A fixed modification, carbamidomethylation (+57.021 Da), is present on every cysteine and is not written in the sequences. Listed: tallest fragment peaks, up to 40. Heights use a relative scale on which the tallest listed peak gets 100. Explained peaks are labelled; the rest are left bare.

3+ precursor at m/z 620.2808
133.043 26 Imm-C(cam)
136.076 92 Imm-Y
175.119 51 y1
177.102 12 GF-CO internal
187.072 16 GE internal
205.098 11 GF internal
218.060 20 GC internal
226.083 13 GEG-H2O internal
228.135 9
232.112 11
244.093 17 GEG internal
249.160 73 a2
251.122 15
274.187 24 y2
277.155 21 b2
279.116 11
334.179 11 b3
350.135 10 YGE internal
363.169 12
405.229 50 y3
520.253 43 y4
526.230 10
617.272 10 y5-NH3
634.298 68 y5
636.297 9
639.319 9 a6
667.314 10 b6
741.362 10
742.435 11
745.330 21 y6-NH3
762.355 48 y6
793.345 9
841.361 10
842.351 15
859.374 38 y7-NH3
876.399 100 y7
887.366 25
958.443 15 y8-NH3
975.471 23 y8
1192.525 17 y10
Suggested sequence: IYGEGFGCVNQNDMVR
Probability: 0.99
Close rivals: none found
Modifications: only the fixed ones
Theoretical neutral mass: 1857.8138 Da
Share of listed intensity explained: 84%
Backbone bonds with an ion: 11 of 15
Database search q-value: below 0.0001

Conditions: The digest was prepared with trypsin. The peptide ions were fragmented by HCD.